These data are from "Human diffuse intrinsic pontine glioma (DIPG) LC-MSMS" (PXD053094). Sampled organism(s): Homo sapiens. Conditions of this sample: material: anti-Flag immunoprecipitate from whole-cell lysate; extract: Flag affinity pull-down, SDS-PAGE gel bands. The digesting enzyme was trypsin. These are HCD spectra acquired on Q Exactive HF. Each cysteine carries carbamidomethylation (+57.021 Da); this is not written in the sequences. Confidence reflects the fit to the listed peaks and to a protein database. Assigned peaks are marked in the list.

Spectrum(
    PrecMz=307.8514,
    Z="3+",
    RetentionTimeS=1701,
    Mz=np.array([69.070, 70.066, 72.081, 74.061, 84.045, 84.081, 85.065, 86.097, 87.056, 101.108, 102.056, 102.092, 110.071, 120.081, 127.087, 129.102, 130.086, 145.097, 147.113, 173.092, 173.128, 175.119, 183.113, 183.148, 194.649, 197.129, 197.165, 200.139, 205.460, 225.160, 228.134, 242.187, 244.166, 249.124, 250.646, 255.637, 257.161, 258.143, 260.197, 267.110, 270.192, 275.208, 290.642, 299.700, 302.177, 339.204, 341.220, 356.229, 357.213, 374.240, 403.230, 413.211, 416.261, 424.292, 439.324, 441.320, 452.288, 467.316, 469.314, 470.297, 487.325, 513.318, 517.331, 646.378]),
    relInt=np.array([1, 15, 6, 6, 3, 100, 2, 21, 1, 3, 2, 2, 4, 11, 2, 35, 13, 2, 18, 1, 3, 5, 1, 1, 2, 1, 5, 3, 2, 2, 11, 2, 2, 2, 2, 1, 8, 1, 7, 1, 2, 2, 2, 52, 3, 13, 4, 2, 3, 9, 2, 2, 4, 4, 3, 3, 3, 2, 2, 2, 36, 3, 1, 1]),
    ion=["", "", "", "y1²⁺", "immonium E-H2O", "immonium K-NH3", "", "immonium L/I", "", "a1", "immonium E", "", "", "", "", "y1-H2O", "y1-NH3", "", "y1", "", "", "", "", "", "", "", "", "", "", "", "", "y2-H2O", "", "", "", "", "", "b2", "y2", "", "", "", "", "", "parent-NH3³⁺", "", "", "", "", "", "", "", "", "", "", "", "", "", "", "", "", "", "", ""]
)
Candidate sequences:
1. KEIYQIK, probability 0.40
2. KFEEIKK, probability 0.20
Different peptides fit this precursor.
Measured neutral mass: 920.532 Da